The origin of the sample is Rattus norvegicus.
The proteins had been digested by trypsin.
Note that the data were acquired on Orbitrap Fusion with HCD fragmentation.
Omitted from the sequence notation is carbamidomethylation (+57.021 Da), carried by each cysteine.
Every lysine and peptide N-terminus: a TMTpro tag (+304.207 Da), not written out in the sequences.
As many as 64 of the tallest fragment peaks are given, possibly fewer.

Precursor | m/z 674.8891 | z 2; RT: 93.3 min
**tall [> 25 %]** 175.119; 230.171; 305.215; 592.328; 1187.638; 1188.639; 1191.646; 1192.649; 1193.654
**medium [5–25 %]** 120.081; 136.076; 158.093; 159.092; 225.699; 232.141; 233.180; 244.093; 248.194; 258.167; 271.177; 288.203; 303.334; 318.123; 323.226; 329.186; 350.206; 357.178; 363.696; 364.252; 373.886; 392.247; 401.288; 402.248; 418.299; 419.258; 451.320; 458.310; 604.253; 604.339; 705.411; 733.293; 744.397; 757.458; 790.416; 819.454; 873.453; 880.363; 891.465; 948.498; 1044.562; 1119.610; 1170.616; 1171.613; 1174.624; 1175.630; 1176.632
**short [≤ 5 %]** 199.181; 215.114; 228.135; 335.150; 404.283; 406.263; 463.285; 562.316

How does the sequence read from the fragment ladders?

Charge 2+ and m/z 674.8891 put the neutral mass of the precursor at 1347.764 Da.

Beginning at water plus a proton (19.018), read the y ions from the C-terminus:
y1 175.119: +156.101 = R
y2 232.141: +57.022 = G
y4 458.310: +226.169 = perhaps L/I + L/I
Last y -> MH+ (whole peptide): 890.46 = an unread stretch

b series | from N-terminus | start H+ (1.007):
b1 419.258: +418.251 = N with the terminal +304.21
b3 604.339: +185.081 = a gap (could be A + N, or G + Q, in either order)
b4 790.416: +186.077 = W
b5 891.465: +101.049 = T

These singly charged ions give only part of the sequence: N[185.081 Da]WT[226.169 Da]GR.

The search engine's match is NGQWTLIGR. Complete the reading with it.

185.081 = GQ (calculated 185.080)
226.169 = LI (calculated 226.168)
Its calculated mass is 1347.758 Da, and the precursor gives 1347.764.

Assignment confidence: almost certain
Annotated peaks:
- 158.093: y1-NH3
- 159.092: imm(W)
- 175.119: y1
- 215.114: y2-NH3
- 232.141: y2
- 271.177: y5-H2O 2+
- 305.215: cleaved tag
- 419.258: b1
- 458.310: y4
- 604.339: b3
- 790.416: b4
- 873.453: b5-H2O
- 891.465: b5